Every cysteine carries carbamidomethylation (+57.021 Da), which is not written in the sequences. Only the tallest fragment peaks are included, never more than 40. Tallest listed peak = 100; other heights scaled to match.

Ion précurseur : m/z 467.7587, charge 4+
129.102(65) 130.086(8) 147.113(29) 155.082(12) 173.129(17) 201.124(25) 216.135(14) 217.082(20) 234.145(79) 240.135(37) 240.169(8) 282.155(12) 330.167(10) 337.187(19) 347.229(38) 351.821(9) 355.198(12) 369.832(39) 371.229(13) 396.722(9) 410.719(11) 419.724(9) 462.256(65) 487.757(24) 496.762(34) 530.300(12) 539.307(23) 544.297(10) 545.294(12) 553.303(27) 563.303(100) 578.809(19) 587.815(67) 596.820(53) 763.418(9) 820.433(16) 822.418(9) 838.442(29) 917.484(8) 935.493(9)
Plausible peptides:
#1 EKIKSDHPGISITDLSK | 0.99
Mods: none; Elemental formula: C81H138N22O28; Calculated mass: 1867.0051 Da; Error: +0.3 ppm; Bonds covered: 11 of 16; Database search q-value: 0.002; Measured neutral mass: 1867.006 Da
Peak identities:
563.30	y_5
234.15	y_2
587.82	b_11-H2O²⁺
462.26	y_4
129.10	y_1-H2O
596.82	b_11²⁺
347.23	y_3
240.14	b_2-H2O
496.76	b_9²⁺
838.44	b_7
147.11	y_1
553.30	b_10²⁺
201.12	internal IS
487.76	b_9-H2O²⁺
217.08	internal TD
173.13	internal IS-CO
820.43	b_7-H2O
216.14	y_2-H2O
371.23	b_3
155.08	internal PG
355.20	internal PGIS
545.29	y_5-H2O
282.16	y_5²⁺
410.72	b_7-H2O²⁺
330.17	internal ITD
544.30	b_10-H2O²⁺
419.72	b_7²⁺
935.49	b_8
763.42	y_7
130.09	y_1-NH3
917.48	b_8-H2O

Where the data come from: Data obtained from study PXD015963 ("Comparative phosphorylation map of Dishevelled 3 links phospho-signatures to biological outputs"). The analysed material came from Homo sapiens. Digestion of the proteins employed trypsin. For these measurements the instrument was LTQ Orbitrap Elite and fragmentation was done by HCD.